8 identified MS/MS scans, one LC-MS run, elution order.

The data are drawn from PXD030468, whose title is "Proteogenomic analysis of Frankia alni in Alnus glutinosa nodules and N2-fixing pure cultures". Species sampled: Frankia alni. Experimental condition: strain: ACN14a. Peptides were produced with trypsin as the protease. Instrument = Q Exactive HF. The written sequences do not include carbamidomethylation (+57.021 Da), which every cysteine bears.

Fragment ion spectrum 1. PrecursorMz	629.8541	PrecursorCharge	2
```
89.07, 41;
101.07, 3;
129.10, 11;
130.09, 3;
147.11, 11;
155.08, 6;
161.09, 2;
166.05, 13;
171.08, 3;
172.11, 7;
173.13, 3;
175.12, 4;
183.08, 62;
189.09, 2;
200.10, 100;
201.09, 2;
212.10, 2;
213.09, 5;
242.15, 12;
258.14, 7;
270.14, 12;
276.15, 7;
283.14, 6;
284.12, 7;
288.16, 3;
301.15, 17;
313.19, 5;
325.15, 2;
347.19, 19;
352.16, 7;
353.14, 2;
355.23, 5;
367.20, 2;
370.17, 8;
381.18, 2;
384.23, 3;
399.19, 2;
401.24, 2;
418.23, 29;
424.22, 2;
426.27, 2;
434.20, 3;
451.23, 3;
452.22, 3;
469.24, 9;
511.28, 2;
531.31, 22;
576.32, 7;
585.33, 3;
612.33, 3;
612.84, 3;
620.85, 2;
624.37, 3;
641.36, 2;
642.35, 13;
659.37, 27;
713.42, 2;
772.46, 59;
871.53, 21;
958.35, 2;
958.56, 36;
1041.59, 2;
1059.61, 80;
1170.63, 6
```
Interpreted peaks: {"147.11": "y1 +K", "276.15": "y2 +E", "347.19": "y3 +A", "418.23": "y4 +A", "531.31": "y5 +L", "659.37": "y6 +Q", "772.46": "y7 +I", "871.53": "y8 +V", "958.56": "y9 +S", "1059.61": "y10 +T", "200.10": "b2 +AQ", "301.15": "b3 +T", "129.10": "y1-H2O", "130.09": "y1-NH3", "258.14": "y2-H2O", "641.36": "y6-H2O", "642.35": "y6-NH3", "1041.59": "y10-H2O", "1170.63": "y11-NH3", "585.33": "y11-H2O^2+", "183.08": "b2-NH3", "283.14": "b3-H2O", "284.12": "b3-NH3", "370.17": "b4-H2O", "469.24": "b5-H2O", "172.11": "a2", "620.85": "precursor-H2O^2+", "161.09": "internal TS-CO", "171.08": "internal TS-H2O", "189.09": "internal TS", "201.09": "internal AE", "242.15": "internal IQ", "270.14": "internal TSV-H2O", "288.16": "internal TSV", "313.19": "internal QLA", "355.23": "internal IQL", "384.23": "internal QLAA", "401.24": "internal TSVI", "426.27": "internal IQLA", "101.07": "imm. Q"}
Best candidate: AQTSVIQLAAEK
Posterior probability: 99%

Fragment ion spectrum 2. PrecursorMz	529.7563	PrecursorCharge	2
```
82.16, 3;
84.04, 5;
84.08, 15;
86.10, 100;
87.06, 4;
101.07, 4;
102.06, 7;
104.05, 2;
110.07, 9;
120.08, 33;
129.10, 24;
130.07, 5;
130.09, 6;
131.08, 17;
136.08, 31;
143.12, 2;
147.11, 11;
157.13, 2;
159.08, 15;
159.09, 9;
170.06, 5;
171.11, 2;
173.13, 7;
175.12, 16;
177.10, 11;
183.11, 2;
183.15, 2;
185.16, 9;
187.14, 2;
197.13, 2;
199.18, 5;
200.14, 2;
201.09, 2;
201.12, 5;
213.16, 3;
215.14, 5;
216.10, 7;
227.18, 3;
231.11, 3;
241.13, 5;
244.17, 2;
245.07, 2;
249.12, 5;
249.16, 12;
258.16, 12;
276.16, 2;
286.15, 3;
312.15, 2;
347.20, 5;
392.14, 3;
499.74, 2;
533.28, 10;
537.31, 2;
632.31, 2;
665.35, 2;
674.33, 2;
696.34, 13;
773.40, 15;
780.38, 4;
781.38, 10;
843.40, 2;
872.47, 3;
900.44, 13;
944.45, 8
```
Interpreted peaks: {"175.12": "y1 +R", "347.20": "y3 +AT", "533.28": "y4 +W", "696.34": "y5 +Y", "900.44": "y7 +GF", "159.08": "b2 +SA", "216.10": "b3 +G", "131.08": "a2", "120.08": "imm. F", "136.08": "imm. Y", "159.09": "imm. W"}
Best candidate: SAGFYWATR
Posterior probability: 99%

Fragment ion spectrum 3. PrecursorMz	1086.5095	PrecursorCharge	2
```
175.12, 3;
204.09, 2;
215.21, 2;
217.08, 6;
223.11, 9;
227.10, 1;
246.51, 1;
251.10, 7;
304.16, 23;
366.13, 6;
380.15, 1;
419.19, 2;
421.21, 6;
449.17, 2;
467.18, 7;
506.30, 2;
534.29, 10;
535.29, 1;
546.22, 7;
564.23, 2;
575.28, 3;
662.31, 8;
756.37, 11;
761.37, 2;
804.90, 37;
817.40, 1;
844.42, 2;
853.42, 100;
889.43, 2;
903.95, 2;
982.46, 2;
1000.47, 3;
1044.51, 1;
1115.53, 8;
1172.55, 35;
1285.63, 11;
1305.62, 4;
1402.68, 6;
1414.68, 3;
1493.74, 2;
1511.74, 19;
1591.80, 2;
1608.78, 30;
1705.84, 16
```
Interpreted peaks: {"175.12": "y1 +R", "304.16": "y2 +E", "419.19": "y3 +D", "575.28": "y5 +GV", "662.31": "y6 +S", "761.37": "y7 +V", "889.43": "y8 +Q", "1115.53": "y10 +PE", "1172.55": "y11 +G", "1285.63": "y12 +I", "1414.68": "y13 +E", "1511.74": "y14 +P", "756.37": "y14^2+", "1608.78": "y15 +P", "804.90": "y15^2+", "1705.84": "y16 +P", "853.42": "y16^2+", "903.95": "y17^2+ +T", "251.10": "b2 +SY", "366.13": "b3 +D", "467.18": "b4 +T", "564.23": "b5 +P", "1000.47": "b9", "1493.74": "y14-H2O", "844.42": "y16-H2O^2+", "449.17": "b4-H2O", "546.22": "b5-H2O", "982.46": "b9-H2O", "223.11": "a2", "217.08": "internal DT", "227.10": "internal PE", "421.21": "internal PPPE", "534.29": "internal PPPEI"}
Best candidate: SYDTPPPEIGPEQVSGVDER
Posterior probability: 99%

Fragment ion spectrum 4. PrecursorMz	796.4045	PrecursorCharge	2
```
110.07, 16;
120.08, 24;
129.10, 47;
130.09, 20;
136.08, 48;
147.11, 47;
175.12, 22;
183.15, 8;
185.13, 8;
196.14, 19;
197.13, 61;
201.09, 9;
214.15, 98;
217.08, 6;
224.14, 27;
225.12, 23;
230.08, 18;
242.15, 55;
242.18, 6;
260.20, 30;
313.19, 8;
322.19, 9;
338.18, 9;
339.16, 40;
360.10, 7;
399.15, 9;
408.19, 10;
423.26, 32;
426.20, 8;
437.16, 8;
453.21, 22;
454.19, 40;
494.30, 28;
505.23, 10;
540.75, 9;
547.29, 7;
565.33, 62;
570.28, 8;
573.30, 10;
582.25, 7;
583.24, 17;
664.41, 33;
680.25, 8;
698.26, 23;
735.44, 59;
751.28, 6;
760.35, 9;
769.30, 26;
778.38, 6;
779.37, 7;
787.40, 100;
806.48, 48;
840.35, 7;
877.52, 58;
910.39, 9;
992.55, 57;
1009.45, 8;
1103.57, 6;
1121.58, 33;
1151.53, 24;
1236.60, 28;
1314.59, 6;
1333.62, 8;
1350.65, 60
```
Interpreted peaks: {"147.11": "y1 +K", "260.20": "y2 +I", "423.26": "y3 +Y", "494.30": "y4 +A", "565.33": "y5 +A", "664.41": "y6 +V", "735.44": "y7 +A", "806.48": "y8 +A", "877.52": "y9 +A", "992.55": "y10 +D", "1121.58": "y11 +E", "1236.60": "y12 +D", "1350.65": "y13 +N", "242.15": "b2 +QL", "129.10": "y1-H2O", "130.09": "y1-NH3", "1103.57": "y11-H2O", "1333.62": "y13-NH3", "224.14": "b2-H2O", "225.12": "b2-NH3", "338.18": "b3-H2O", "339.16": "b3-NH3", "453.21": "b4-H2O", "454.19": "b4-NH3", "582.25": "b5-H2O", "583.24": "b5-NH3", "698.26": "b6-NH3", "769.30": "b7-NH3", "840.35": "b8-NH3", "910.39": "b9-H2O", "1009.45": "b10-H2O", "1151.53": "b12-H2O", "1314.59": "b13-H2O", "214.15": "a2", "787.40": "precursor-H2O^2+", "230.08": "internal ND", "313.19": "internal AAAV", "360.10": "internal DED", "136.08": "imm. Y"}
Best candidate: QLNDEDAAAVAAYIK
Posterior probability: 99%

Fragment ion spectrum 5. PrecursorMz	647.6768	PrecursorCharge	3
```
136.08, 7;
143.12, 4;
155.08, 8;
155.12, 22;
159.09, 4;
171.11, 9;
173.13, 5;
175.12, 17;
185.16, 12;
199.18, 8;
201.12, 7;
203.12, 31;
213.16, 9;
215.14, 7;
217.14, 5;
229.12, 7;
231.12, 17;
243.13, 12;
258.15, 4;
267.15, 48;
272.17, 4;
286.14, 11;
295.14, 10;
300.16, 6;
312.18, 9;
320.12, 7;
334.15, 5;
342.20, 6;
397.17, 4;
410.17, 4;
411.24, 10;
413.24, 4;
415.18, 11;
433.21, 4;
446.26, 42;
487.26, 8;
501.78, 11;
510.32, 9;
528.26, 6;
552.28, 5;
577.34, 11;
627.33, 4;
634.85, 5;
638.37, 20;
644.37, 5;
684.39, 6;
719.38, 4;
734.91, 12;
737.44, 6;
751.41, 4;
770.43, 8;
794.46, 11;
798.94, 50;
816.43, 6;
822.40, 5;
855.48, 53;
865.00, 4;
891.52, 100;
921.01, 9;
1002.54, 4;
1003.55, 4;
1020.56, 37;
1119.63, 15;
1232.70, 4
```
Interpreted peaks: {"175.12": "y1 +R", "312.18": "y2 +H", "411.24": "y3 +V", "510.32": "y4 +V", "638.37": "y5 +Q", "737.44": "y6 +V", "794.46": "y7 +G", "891.52": "y8 +P", "446.26": "y8^2+", "1020.56": "y9 +E", "1119.63": "y10 +V", "1232.70": "y11 +L", "295.14": "b2 +FF", "410.17": "b3 +D", "822.40": "b7", "1002.54": "y9-H2O", "501.78": "y9-H2O^2+", "267.15": "a2", "143.12": "internal GL-CO", "155.08": "internal PG", "171.11": "internal GL", "185.16": "internal LV-CO", "201.12": "internal VE-CO", "213.16": "internal LV", "215.14": "internal LE-CO", "229.12": "internal VE", "243.13": "internal LE", "286.14": "internal DGL", "300.16": "internal GLE", "320.12": "internal FDG", "342.20": "internal ELV", "413.24": "internal GLEL", "415.18": "internal DGLE", "433.21": "internal FDGL", "1003.55": "y9-H2O 13C"}
Best candidate: FFDGLELVEPGVQVVHR
Posterior probability: 99%

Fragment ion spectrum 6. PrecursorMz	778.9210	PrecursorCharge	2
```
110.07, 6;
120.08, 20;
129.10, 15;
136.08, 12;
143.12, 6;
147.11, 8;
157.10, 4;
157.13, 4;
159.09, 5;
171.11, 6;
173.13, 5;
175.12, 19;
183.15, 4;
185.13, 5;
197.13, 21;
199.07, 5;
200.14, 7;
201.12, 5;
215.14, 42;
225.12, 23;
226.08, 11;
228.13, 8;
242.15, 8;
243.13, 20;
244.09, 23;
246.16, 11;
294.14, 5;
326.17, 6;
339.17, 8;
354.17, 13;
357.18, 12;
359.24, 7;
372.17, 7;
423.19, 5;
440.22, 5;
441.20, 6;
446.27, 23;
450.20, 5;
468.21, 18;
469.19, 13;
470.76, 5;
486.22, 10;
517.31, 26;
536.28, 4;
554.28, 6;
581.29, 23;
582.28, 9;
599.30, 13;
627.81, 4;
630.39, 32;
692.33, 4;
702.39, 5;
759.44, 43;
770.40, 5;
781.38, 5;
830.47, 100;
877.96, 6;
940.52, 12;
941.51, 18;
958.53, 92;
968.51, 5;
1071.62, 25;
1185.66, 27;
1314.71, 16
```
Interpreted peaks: {"175.12": "y1 +R", "246.16": "y2 +A", "359.24": "y3 +L", "446.27": "y4 +S", "517.31": "y5 +A", "630.39": "y6 +L", "759.44": "y7 +E", "830.47": "y8 +A", "958.53": "y9 +Q", "1071.62": "y10 +L", "1185.66": "y11 +N", "1314.71": "y12 +E", "243.13": "b2 +EL", "372.17": "b3 +E", "486.22": "b4 +N", "599.30": "b5 +L", "940.52": "y9-H2O", "941.51": "y9-NH3", "470.76": "y9-H2O^2+", "225.12": "b2-H2O", "354.17": "b3-H2O", "468.21": "b4-H2O", "469.19": "b4-NH3", "581.29": "b5-H2O", "582.28": "b5-NH3", "781.38": "b7-NH3", "215.14": "a2", "770.40": "precursor-NH3^2+", "157.13": "internal LA-CO", "173.13": "internal SL-CO", "185.13": "internal LA", "200.14": "internal NL-CO", "201.12": "internal SL", "226.08": "internal EN-H2O", "228.13": "internal NL", "242.15": "internal LQ", "244.09": "internal EN", "339.17": "internal LEN-H2O", "357.18": "internal LEN"}
Best candidate: ELENLQAELASLAR
Posterior probability: 99%

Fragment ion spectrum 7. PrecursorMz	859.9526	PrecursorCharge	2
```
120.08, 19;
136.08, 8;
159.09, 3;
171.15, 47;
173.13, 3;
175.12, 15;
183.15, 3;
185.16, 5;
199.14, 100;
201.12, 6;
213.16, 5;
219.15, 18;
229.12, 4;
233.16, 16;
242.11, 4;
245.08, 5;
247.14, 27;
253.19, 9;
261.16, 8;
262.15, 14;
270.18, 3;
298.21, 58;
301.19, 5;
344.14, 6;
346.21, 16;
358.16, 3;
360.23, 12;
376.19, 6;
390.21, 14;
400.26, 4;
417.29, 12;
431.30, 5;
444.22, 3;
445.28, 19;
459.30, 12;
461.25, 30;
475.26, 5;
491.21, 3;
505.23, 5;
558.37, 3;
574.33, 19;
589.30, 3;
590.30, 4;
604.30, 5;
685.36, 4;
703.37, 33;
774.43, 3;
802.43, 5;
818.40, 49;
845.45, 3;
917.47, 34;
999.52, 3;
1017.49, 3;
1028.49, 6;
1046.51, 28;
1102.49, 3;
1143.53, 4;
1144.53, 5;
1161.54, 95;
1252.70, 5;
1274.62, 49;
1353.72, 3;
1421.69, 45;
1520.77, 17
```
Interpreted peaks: {"175.12": "y1 +R", "262.15": "y2 +S", "390.21": "y3 +Q", "461.25": "y4 +A", "574.33": "y5 +I", "703.37": "y6 +E", "818.40": "y7 +D", "917.47": "y8 +V", "1046.51": "y9 +E", "1161.54": "y10 +D", "1274.62": "y11 +I", "1421.69": "y12 +F", "1520.77": "y13 +V", "199.14": "b2 +VV", "298.21": "b3 +V", "445.28": "b4 +F", "558.37": "b5 +I", "802.43": "b7 +DE", "444.22": "y4-NH3", "685.36": "y6-H2O", "1028.49": "y9-H2O", "1143.53": "y10-H2O", "171.15": "a2", "417.29": "a4", "201.12": "internal ID-CO", "219.15": "internal VF-CO", "229.12": "internal ID", "233.16": "internal FI-CO", "245.08": "internal DE", "247.14": "internal VF", "261.16": "internal FI", "344.14": "internal DEV", "346.21": "internal VVF", "358.16": "internal IDE", "360.23": "internal VFI", "376.19": "internal FID", "459.30": "internal VVFI", "475.26": "internal VFID", "505.23": "internal FIDE", "120.08": "imm. F", "1144.53": "y10-H2O 13C"}
Best candidate: VVVFIDEVDEIAQSR
Posterior probability: 99%

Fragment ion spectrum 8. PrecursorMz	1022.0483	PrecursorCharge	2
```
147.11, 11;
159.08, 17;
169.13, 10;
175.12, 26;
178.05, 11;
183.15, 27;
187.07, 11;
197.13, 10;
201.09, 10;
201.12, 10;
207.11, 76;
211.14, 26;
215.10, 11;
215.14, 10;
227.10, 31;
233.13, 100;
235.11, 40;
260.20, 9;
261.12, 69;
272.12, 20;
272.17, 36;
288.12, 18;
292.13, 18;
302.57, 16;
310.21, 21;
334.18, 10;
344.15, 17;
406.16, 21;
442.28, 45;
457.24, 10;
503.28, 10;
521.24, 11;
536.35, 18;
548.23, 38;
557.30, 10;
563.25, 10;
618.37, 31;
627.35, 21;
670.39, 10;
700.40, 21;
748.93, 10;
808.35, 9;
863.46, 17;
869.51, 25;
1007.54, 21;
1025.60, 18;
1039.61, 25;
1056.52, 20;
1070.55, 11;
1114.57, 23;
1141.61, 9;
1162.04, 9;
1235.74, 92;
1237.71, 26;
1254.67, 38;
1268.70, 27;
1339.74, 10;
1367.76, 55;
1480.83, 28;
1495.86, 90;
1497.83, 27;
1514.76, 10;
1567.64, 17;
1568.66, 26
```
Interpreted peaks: {"147.11": "y1 +K", "260.20": "y2 +L", "536.35": "y4 +YI", "869.51": "y7 +GYI", "1039.61": "y9 +AV", "1235.74": "y11 +PV", "618.37": "y11^2+", "1495.86": "y13 +PY", "159.08": "b2 +TG", "288.12": "b3 +E", "548.23": "b5 +PY", "808.35": "b7 +PY", "334.18": "internal GYI", "457.24": "internal PYPV", "521.24": "internal PYPY", "627.35": "internal PYPVAV"}
Best candidate: TGEPYPYPVAVGYIYILK
Posterior probability: 99%